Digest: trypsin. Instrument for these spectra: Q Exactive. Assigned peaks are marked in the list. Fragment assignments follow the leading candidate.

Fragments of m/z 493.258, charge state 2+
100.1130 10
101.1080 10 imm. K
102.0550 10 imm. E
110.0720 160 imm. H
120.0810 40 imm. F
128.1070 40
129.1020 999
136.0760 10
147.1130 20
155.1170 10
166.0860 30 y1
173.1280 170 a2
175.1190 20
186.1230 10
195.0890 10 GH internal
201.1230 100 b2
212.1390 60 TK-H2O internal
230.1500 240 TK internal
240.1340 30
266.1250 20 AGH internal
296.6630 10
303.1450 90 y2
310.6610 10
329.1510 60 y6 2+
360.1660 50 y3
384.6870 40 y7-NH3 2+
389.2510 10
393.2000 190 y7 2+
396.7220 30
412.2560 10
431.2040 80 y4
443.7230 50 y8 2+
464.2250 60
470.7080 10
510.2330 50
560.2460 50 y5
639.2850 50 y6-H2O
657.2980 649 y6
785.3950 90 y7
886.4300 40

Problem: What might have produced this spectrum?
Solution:
#1 VTKPEAGHF, near certain

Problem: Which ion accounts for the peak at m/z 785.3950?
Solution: Peak at m/z 785.3950, assigned y7: the last 7 residues (KPEAGHF), charge 1+.

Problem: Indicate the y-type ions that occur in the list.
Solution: y1, y2, y3, y4, y5, y6, y7 and y8.